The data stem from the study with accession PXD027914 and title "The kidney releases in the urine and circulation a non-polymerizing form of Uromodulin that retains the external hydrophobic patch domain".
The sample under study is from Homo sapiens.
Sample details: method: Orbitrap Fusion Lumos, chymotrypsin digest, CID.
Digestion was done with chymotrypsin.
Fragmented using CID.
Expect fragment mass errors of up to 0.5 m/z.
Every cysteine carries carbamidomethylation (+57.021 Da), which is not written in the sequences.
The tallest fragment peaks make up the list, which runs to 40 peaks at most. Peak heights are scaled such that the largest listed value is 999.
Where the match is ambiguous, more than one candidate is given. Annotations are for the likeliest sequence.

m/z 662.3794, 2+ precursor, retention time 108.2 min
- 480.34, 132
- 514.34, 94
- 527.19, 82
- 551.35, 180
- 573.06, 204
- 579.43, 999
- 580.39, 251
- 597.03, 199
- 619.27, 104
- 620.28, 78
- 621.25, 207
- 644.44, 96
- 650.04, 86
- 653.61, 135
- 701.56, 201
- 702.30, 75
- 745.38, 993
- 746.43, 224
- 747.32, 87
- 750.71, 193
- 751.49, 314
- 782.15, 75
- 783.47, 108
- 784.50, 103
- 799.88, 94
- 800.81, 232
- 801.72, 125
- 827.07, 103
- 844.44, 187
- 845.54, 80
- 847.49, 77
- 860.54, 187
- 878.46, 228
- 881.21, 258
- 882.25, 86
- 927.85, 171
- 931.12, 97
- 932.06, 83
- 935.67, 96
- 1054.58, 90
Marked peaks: b4 at 480.34, a5 at 551.35, b5 at 579.43, b5 M+1 at 580.39, precursor-H2O 2+ at 653.61, y7 at 745.38, y7 M+1 at 746.43, y8 at 844.44, y8 M+1 at 845.54, b8 at 860.54, y10 at 1054.58
Top hit: RLPLVPALDGCL
How sure: 99%
Precursor mass error: +4.7 ppm | Backbone bonds with an ion: 4 of 11 | Source protein: Sex hormone-binding globulin (SHBG, P04278) | Location: 183-194 | Species: Homo sapiens